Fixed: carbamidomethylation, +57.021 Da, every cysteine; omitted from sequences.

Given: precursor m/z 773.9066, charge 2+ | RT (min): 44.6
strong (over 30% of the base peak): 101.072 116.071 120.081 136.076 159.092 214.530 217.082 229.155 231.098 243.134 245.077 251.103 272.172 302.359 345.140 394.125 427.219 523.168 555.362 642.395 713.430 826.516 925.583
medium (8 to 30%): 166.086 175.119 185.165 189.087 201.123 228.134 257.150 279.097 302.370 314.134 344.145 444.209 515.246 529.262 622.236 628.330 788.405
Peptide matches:
#1 DYDEVVLASGIIPR, probability 90%
Modifications: none
Monoisotopic mass: 1545.8039 Da
Mass error: -3.4 ppm
Explained intensity: 41%
Bond coverage: 10 of 13
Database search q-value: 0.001
Stretches of unproven order: D1-Y2, G10-I12
Fragment assignments:
175.119,y1+ +R
272.172,y2+ +P
555.362,y5+ +GII
642.395,y6+ +S
713.430,y7+ +A
826.516,y8+ +L
925.583,y9+ +V
279.097,b2+ +DY
394.125,b3+ +D
523.168,b4+ +E
622.236,b5+ +V
251.103,a2+
344.145,internal-DEV
136.076,imm(Y)

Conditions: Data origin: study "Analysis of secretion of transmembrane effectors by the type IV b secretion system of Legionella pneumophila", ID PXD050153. Sample origin: Legionella pneumophila. Cleaved with trypsin. Mass spectrometer Q Exactive, fragmentation HCD.